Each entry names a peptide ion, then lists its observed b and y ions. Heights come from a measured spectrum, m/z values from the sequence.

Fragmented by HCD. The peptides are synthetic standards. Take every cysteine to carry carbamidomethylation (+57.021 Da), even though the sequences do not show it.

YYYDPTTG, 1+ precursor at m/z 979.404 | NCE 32
177.087 [16] = y2
278.135 [17] = y3
327.134 [64] = b2
375.187 [100] = y4
490.214 [15] = y5
605.224 [12] = b4
702.277 [2] = b5
803.325 [1] = b6

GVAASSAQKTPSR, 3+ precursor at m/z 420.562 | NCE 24
157.097 [9] = b2
228.134 [3] = b3
359.204 [3] = y3
437.741 [2] = y8++
460.251 [3] = y4
481.257 [13] = y9++
516.775 [19] = y10++
543.283 [4] = b12++
552.294 [100] = y11++
588.346 [2] = y5
716.405 [2] = y6

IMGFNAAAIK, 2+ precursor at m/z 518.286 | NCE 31
147.113 [5] = y1
245.132 [13] = b2
260.197 [4] = y2
302.153 [5] = b3
331.234 [9] = y3
402.271 [6] = y4
461.744 [3] = y9++
473.308 [5] = y5
587.351 [11] = y6
734.420 [8] = y7
776.376 [2] = b8
791.441 [100] = y8
922.482 [37] = y9

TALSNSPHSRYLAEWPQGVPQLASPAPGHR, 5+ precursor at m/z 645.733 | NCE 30
173.092 [32] = b2
175.119 [6] = y1
233.630 [22] = y4++
286.176 [3] = b3
317.675 [19] = y6++
361.191 [10] = y7++
369.199 [7] = y3
373.208 [2] = b4
377.540 [7] = y11+++
466.252 [54] = y4
504.607 [2] = y15+++
517.281 [2] = y10++
537.289 [9] = y5
565.807 [61] = y11++
604.301 [2] = b16+++
607.799 [7] = b11++
634.342 [100] = y6
643.852 [2] = y13++
664.341 [9] = b12++
665.994 [8] = b18+++
699.860 [17] = b13++
721.374 [72] = y7
756.408 [9] = y15++
764.381 [59] = b14++
792.411 [56] = y8
835.428 [8] = b23+++
857.421 [37] = b15++
905.495 [35] = y9
905.947 [10] = b16++
913.469 [5] = y25+++
969.977 [6] = b17++
998.487 [35] = b18++
1033.554 [6] = y10
1048.021 [15] = b19++
1130.607 [19] = y11
1160.577 [2] = b21++
1527.755 [8] = b14
1713.834 [6] = b15